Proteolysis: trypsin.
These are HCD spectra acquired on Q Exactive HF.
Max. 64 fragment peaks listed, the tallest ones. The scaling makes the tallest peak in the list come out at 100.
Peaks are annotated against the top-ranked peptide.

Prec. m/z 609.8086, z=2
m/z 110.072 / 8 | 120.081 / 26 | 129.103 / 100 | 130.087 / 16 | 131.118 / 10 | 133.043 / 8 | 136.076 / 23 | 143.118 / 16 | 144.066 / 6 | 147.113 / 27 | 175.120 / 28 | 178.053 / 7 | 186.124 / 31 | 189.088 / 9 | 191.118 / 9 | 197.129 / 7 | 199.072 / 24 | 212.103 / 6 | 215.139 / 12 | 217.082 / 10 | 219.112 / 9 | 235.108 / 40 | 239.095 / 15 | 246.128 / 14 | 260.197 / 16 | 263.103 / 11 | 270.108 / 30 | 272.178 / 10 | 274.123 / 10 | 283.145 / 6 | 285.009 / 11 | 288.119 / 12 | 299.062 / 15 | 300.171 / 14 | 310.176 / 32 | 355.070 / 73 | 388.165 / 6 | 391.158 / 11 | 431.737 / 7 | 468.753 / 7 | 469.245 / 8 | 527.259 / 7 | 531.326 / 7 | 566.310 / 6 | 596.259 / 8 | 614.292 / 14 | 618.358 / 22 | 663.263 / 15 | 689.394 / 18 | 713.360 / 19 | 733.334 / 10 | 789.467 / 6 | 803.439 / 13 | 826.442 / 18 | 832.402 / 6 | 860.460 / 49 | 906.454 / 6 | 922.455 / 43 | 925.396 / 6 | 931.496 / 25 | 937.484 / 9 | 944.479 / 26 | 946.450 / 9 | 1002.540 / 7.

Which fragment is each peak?
175.120 -> y1 | 531.326 -> y5 | 618.358 -> y6 | 689.394 -> y7 | 803.439 -> y8 | 860.460 -> y9 | 931.496 -> y10 | 1002.540 -> y11 | 217.082 -> b2 | 288.119 -> b3 | 199.072 -> b2-H2O | 270.108 -> b3-H2O | 189.088 -> a2

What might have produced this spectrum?
DTAAGNASSGLVR [99%]

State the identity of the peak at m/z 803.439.
Ion: y8. m/z: 803.439. Corresponds to the last 8 residues (NASSGLVR), charge 1+.

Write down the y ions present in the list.
y1, y5, y6, y7, y8, y9, y10 and y11.

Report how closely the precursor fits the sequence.
Calculated m/z: 609.8073; error: +2.1 ppm.

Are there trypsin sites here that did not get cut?
It has none.